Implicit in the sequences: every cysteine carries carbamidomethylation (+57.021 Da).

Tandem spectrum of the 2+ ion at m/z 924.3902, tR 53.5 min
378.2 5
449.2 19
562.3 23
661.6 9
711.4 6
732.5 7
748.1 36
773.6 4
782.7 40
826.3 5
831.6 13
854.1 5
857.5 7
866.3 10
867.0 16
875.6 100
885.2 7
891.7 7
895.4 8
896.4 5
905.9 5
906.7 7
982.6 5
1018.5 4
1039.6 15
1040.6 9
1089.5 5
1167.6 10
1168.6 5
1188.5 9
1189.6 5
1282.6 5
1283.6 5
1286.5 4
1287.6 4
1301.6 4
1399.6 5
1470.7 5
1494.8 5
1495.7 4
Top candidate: DAS[Phospho]PDDQGSYAVIAGSSK
Certainty: 99%
Mods: phosphorylation on S3
Chemical formula: C73H115N20O34P
Calculated mass: 1846.7622 Da
Precursor error: +2.0 ppm
Backbone bonds with an ion: 13 of 17
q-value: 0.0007
Taxon: Mus musculus
Precursor neutral mass: 1846.766 Da
Stretches of unproven order: P4-D5, G15-K18
Peak annotations:
  378.2 y4
  449.2 y5
  562.3 y6
  661.6 y7
  711.4 b7-H3PO4
  732.5 y8
  748.1 y15 2+
  782.7 y16-H3PO4 2+
  831.6 y16 2+
  866.3 b8
  867.0 y17 2+
  875.6 prec-H3PO4 2+
  895.4 y9
  896.4 y9 13C
  982.6 y10
  1018.5 b10-H3PO4
  1039.6 y11
  1040.6 y11 13C
  1089.5 b11-H3PO4
  1167.6 y12
  1168.6 y12 13C
  1188.5 b12-H3PO4
  1189.6 b12-H3PO4 13C
  1282.6 y13
  1286.5 b12
  1287.6 b12 13C
  1301.6 b13-H3PO4
  1399.6 b13
  1470.7 b14
  1494.8 y15
  1495.7 y15 13C

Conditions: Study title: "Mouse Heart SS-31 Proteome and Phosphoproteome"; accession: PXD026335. The sample is from Mus musculus. Hearts ground in liquid nitrogen, lysed in 8 M urea, reduced, alkylated and trypsin-digested, then desalted on tC18. Phosphopeptides enriched by Fe-IMAC; nanoLC C18 90 min gradient on an Orbitrap Velos, top-20 CID data-dependent acquisition. The proteins underwent trypsin digestion. Frag. method: CID. Fragment masses are of low resolution, good to about 0.5 m/z.